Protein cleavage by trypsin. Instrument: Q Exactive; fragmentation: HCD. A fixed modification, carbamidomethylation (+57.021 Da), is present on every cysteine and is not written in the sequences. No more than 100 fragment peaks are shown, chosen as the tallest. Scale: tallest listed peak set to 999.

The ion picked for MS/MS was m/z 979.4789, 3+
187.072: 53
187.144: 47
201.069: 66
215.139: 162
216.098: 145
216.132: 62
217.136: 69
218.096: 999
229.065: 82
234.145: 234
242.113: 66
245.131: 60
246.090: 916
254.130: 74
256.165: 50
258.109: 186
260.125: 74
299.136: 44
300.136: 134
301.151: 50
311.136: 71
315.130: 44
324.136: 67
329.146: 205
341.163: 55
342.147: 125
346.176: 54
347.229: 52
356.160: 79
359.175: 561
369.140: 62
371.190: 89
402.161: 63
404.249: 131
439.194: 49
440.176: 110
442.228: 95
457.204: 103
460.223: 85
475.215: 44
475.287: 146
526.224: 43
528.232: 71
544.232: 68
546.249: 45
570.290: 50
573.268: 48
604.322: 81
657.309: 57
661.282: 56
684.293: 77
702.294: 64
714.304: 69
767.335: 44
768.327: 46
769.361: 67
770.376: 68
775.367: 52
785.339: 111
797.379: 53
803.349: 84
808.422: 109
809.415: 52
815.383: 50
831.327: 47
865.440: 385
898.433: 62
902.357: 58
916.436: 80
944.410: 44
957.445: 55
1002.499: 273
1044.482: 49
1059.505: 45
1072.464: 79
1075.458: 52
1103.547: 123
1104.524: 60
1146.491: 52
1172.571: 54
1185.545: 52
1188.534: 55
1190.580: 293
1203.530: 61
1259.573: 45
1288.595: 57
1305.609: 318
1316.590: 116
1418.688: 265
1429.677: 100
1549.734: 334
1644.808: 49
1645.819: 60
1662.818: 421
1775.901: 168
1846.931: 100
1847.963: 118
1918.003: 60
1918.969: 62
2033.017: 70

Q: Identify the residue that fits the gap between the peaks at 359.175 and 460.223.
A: Taking the difference yields 101.048, in agreement with threonine (T), residue mass 101.048.

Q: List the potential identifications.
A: NMITGTSQADAAILMIDSTHGGFEAGISK 0.99

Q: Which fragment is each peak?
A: 187.07 -> internal AD; 187.14 -> internal IT-CO; 215.14 -> internal IT; 216.10 -> internal SQ; 216.13 -> y2-H2O; 217.14 -> internal MI-CO; 218.10 -> a2; 229.07 -> b2-NH3; 234.15 -> y2; 242.11 -> internal TGT-H2O; 245.13 -> internal MI; 246.09 -> b2; 256.17 -> internal AAI; 258.11 -> internal ADA; 260.13 -> internal TGT; 315.13 -> internal QAD; 329.15 -> internal ADAA; 341.16 -> b3-H2O; 342.15 -> b3-NH3; 346.18 -> internal MIT; 347.23 -> y3; 359.18 -> b3; 371.19 -> internal DAAI; 402.16 -> internal SQAD; 404.25 -> y4; 460.22 -> b4; 475.29 -> y5; 604.32 -> y6; 775.37 -> y15^2+; 808.42 -> y8; 865.44 -> y9; 1002.50 -> y10; 1072.46 -> b11-H2O; 1103.55 -> y11; 1172.57 -> y12-H2O; 1190.58 -> y12; 1288.60 -> y13-NH3; 1305.61 -> y13; 1418.69 -> y14; 1549.73 -> y15; 1644.81 -> y16-H2O; 1645.82 -> y16-H2O iso1; 1662.82 -> y16; 1775.90 -> y17; 1846.93 -> y18; 2033.02 -> y20